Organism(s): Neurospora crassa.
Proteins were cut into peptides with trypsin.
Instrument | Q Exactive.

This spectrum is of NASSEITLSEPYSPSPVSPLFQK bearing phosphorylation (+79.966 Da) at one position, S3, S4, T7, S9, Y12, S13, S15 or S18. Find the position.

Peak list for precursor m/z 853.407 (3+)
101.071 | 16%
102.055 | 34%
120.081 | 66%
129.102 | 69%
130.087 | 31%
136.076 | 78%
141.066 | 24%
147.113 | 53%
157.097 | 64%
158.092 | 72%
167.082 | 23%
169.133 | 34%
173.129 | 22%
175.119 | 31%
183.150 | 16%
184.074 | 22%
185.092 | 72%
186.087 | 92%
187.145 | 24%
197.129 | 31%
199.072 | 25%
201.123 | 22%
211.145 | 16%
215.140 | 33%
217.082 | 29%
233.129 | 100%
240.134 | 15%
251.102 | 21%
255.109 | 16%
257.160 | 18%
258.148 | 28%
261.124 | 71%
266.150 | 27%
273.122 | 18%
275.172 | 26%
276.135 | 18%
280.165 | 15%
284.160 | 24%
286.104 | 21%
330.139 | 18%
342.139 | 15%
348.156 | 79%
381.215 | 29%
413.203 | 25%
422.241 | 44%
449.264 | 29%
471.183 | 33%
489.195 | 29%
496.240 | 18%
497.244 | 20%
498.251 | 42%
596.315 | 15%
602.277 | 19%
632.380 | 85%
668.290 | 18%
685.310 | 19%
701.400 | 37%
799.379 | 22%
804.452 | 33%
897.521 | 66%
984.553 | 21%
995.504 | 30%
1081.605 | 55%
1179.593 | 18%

Site assignment: S18 (NASSEITLSEPYSPSPVS(+79.97)PLFQK). S18 fits y8^2+ at 498.251 and y8 at 995.504; the alternative, S15, fails to. The signal assigned to y8^2+ at 498.251, y8 at 995.504 and y10 at 1179.593 is compatible with S18 and not with S13. The assignment to S18 agrees with y8^2+ at 498.251, y8 at 995.504 and y10 at 1179.593, while the assignment to Y12 does not.

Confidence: confident
Fragment matches: {"147.113": "y1", "275.172": "y2", "422.241": "y3", "632.380": "y5", "799.379": "y6", "995.504": "y8", "498.251": "y8^2+", "1179.593": "y10", "186.087": "b2", "273.122": "b3", "489.195": "b5", "602.277": "b6", "129.102": "y1-H2O", "130.087": "y1-NH3", "257.160": "y2-H2O", "258.148": "y2-NH3", "701.400": "y6-H3PO4", "897.521": "y8-H3PO4", "449.264": "y8-H3PO4^2+", "984.553": "y9-H3PO4", "1081.605": "y10-H3PO4", "255.109": "b3-H2O", "342.139": "b4-H2O", "471.183": "b5-H2O", "685.310": "b7-H2O", "158.092": "a2", "157.097": "SP-CO internal", "167.082": "SP-H2O internal", "169.133": "PV-CO internal", "173.129": "LS-CO internal", "183.150": "PL-CO internal", "185.092": "SP internal", "187.145": "IT-CO internal", "197.129": "PV internal", "199.072": "SE-H2O internal", "201.123": "LS internal", "211.145": "PL internal", "215.140": "IT internal", "217.082": "SE internal", "233.129": "PY-CO internal", "251.102": "YS internal", "261.124": "PY internal", "266.150": "SPV-H2O internal", "276.135": "FQ internal", "284.160": "SPV internal", "348.156": "PYS internal", "381.215": "PSPV internal", "101.071": "imm(Q)", "102.055": "imm(E)", "120.081": "imm(F)", "136.076": "imm(Y)"}